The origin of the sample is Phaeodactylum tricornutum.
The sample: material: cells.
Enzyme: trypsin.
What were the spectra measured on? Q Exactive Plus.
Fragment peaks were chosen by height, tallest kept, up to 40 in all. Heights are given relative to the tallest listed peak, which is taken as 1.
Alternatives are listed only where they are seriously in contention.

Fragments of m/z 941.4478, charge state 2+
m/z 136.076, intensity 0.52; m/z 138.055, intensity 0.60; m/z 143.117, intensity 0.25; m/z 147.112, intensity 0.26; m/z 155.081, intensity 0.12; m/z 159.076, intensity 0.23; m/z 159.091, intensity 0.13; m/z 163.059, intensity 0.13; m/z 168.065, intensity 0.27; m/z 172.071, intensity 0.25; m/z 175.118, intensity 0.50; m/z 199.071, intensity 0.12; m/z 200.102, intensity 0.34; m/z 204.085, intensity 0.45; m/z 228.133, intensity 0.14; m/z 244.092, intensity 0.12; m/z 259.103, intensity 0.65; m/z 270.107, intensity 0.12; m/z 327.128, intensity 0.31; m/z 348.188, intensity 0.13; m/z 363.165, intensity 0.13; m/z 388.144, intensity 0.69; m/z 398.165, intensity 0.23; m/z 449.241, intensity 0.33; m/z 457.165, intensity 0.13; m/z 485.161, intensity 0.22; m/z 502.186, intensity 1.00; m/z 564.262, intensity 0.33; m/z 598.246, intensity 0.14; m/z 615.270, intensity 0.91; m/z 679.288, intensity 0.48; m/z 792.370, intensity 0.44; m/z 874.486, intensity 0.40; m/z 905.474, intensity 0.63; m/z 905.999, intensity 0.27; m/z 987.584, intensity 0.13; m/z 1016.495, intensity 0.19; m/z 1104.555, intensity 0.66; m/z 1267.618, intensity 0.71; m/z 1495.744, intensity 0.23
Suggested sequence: [+57.0215]-SNENIYAQIIDDTNSK - medium, 65%; or something unlisted - very low, 35%
Precursor neutral mass: 1880.881 Da
What each peak is:
136.076 imm Y
147.112 y1
200.102 int AQ
228.133 int NI
244.092 int NE
259.103 b2
348.188 y3
363.165 int YAQ
388.144 b3
449.241 y4
485.161 b4-NH3
502.186 b4
564.262 y5
598.246 b5-NH3
615.270 b5
679.288 y6
792.370 y7
1016.495 y9-NH3
1104.555 y10
1267.618 y11